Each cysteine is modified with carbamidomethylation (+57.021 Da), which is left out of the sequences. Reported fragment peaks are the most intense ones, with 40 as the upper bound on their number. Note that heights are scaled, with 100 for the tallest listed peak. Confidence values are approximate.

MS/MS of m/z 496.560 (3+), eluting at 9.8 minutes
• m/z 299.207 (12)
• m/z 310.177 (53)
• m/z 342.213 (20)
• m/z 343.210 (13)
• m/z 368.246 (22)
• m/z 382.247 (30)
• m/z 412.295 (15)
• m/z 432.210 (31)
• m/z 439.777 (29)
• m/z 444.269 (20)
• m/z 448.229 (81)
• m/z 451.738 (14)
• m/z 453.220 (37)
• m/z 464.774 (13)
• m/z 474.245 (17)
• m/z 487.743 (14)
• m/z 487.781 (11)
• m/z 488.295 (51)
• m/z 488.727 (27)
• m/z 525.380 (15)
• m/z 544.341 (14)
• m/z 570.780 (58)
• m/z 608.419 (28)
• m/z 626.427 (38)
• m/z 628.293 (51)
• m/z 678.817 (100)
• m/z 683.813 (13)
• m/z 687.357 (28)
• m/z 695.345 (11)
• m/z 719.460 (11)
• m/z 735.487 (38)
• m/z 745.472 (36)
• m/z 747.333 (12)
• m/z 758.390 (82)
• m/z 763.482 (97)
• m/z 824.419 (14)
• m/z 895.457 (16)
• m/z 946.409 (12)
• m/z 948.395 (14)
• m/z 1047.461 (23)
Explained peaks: 310.177 = y2 | 570.780 = y9^2 | 628.293 = y10^2 | 678.817 = y11^2
Proposed sequence: MTDEREDTTVYK (90%)
Modified residues: none
Chemical formula: C61H98N16O25S
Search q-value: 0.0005
Precursor neutral mass: 1486.658 Da
Order taken from the database: E4-V10, Y11-K12

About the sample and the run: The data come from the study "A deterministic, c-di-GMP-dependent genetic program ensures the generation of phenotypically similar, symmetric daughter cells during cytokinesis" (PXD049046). This one is from Myxococcus xanthus. Recorded for this sample: material: cells; treatment: biotin 100 µM and cephalexin 35 µg/ml; time: 4 h; medium: 1% CTT liquid medium; extract: streptavidin enrichment of biotinylated proteins, on-bead tryptic digest. Digest: trypsin. Recorded with HCD fragmentation (instrument: Orbitrap Exploris 480).